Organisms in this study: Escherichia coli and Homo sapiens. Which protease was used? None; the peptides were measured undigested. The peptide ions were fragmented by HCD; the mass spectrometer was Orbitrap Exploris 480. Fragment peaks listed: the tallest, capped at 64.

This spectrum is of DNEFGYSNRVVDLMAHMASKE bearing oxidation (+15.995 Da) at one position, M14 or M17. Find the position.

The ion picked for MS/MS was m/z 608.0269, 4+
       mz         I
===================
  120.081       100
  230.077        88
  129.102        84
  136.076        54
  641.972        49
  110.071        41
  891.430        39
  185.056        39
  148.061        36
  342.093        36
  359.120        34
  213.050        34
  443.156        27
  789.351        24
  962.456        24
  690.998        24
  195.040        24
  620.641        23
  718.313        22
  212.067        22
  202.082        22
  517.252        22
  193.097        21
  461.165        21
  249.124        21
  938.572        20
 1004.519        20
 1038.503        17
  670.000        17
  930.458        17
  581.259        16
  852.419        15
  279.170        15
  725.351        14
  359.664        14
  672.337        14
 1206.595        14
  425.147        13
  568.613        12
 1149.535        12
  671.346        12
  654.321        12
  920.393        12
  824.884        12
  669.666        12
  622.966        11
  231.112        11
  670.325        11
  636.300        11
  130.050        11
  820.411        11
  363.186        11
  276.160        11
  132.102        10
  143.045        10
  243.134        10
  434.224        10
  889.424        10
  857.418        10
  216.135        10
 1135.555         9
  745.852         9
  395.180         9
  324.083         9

Placement on M17 fits y5 at 581.259, y6 at 718.313 and y7 at 789.351; placement on M14 does not. So it is M17: DNEFGYSNRVVDLMAHM[+15.9949]ASKE.

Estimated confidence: 99%
What each peak is: y1 +E at 148.06, y2 +K at 276.16, y3 +S at 363.19, y4 +A at 434.22, y5 +M[+15.9949] at 581.26, y6 +H at 718.31, y6²⁺ at 359.66, y7 +A at 789.35, y7²⁺ at 395.18, y8 +M at 920.39, y9²⁺ +L at 517.25, y15²⁺ at 852.42, y15³⁺ at 568.61, y16³⁺ +Y at 622.97, y17²⁺ +G at 962.46, y17³⁺ at 641.97, y18³⁺ +F at 691.00, b2 +DN at 230.08, b3 +E at 359.12, y1-H2O at 130.05, y6-CH4SO at 654.32, y15-CH4SO²⁺ at 820.41, y17-CH4SO²⁺ at 930.46, b2-H2O at 212.07, b2-NH3 at 213.05, b3-NH3 at 342.09, a2 at 202.08, SK internal at 216.14, imm. H at 110.07, imm. F at 120.08, imm. Y at 136.08